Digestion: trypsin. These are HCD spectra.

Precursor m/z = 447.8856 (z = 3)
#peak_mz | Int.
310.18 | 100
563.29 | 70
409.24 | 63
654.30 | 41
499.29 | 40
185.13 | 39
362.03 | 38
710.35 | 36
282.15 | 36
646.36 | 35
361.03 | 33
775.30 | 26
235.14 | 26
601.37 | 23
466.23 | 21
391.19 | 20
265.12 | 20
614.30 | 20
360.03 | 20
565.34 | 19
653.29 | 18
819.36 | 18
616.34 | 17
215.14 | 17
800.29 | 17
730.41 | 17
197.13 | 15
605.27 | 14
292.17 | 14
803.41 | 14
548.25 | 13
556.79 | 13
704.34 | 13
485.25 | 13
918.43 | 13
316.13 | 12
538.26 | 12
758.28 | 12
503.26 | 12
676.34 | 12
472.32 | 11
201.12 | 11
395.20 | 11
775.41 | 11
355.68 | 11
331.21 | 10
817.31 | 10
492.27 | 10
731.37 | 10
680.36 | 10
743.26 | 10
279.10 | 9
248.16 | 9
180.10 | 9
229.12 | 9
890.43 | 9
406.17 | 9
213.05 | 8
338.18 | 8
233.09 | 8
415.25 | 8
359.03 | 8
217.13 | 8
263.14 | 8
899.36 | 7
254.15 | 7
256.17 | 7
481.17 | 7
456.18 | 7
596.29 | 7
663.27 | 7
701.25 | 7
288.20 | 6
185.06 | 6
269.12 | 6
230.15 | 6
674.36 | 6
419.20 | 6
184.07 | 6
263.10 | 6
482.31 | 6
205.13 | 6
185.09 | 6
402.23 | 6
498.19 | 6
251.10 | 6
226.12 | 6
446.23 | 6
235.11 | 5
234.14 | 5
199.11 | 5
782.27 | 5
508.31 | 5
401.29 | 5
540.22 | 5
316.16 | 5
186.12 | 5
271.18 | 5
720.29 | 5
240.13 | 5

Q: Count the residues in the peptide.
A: It contains 11 residues.

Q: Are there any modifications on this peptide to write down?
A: None to report.

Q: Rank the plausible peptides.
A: NDERFDGVVYK
Est. probability: 0.99

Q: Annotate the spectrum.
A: y2 = 310.18 | y3 = 409.24 | y3^2 = 205.13 | y4 = 508.31 | y5 = 565.34 | y6 = 680.36 | y8^2 = 492.27 | y9^2 = 556.79 | y10^2 = 614.30 | y2-H2O = 292.17 | b2-NH3 = 213.05 | b4-NH3 = 498.19 | b7-NH3 = 817.31
Likely interfering peptide: AIFPAM(+15.99)TK [z=2] - b2 = 185.13 | y2 = 248.16 | y3 = 395.20 | y4 = 466.23 | y5 = 563.29 | y6 = 710.35